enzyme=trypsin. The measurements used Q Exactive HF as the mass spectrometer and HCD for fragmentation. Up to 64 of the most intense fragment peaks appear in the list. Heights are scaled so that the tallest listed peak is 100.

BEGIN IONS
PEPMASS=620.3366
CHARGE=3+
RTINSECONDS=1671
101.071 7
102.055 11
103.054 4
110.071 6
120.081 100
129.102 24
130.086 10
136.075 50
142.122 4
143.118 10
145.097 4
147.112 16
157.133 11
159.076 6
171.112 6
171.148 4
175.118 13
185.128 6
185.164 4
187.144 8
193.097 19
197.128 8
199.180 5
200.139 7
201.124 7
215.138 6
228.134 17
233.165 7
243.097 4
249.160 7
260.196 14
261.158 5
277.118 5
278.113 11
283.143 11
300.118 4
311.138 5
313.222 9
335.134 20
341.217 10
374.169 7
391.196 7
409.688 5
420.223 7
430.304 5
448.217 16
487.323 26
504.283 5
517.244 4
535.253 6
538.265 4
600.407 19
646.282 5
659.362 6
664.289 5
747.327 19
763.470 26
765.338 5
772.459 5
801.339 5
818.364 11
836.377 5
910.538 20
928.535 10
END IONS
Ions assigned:
mz,ion
147.112,y1 +K
260.196,y2 +I
187.144,y3++ +I
430.304,y4 +G
487.323,y5 +G
600.407,y6 +I
763.470,y7 +Y
910.538,y8 +F
278.113,b2 +(+57.02)-YG
335.134,b3 +G
448.217,b4 +L
535.253,b5 +S
664.289,b6 +E
765.338,b7 +T
836.377,b8 +A
129.102,y1-H2O
130.086,y1-NH3
517.244,b5-H2O
646.282,b6-H2O
747.327,b7-H2O
818.364,b8-H2O
193.097,a1
420.223,a4
143.118,internal GL-CO
157.133,internal AL-CO
171.112,internal GL
185.128,internal AL
201.124,internal LS
228.134,internal GGL
233.165,internal LF-CO
261.158,internal LF
283.143,internal FY-CO
311.138,internal FY
341.217,internal IGGI
391.196,internal YIGG
102.055,Imm-E
120.081,Imm-F
136.075,Imm-Y
Plausible peptides:
  (+57.02)-YGGLSETALFYIGGIIK (moderate)